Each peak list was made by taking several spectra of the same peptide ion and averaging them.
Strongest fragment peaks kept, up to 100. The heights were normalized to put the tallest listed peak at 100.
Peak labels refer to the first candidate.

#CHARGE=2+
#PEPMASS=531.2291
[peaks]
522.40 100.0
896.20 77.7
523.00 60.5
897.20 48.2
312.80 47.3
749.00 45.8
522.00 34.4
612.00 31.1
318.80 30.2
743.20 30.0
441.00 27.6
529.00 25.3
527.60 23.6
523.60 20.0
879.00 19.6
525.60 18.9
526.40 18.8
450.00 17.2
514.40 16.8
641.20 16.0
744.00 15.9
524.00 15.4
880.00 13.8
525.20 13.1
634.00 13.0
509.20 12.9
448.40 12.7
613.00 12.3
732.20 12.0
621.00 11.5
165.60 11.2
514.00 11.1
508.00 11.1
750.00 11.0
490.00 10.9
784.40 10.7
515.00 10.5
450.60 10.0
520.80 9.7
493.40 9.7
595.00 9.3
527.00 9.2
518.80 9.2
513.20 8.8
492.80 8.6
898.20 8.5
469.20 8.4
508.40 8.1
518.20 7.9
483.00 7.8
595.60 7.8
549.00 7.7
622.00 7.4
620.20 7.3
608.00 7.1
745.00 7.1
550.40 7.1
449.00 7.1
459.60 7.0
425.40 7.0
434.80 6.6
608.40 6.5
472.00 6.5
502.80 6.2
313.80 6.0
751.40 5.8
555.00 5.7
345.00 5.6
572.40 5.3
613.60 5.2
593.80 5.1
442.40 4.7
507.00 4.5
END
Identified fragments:
- 312.80: y2
- 441.00: y3
- 555.00: y4
- 612.00: y5
- 743.20: y6
- 318.80: b3
- 450.00: b4
- 507.00: b5
- 621.00: b6
- 749.00: b7
- 896.20: b8
- 595.00: y5-NH3
- 490.00: b5-NH3
- 522.40: p-H2O^2+
- 523.00: p-NH3^2+
- 613.00: y5 iso1
- 750.00: b7 iso1
- 897.20: b8 iso1
First choice: NGFMGNQFF - confident, 99%
Chemical formula: C49H64N12O13S
Calculated monoisotopic mass: 1060.4437 Da
Bonds covered: 6 of 8
Order not shown by the fragments: N1-F3

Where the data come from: This one is from Danio rerio. Fragmented using CID. The fragment scans are low resolution (about ±0.5 m/z).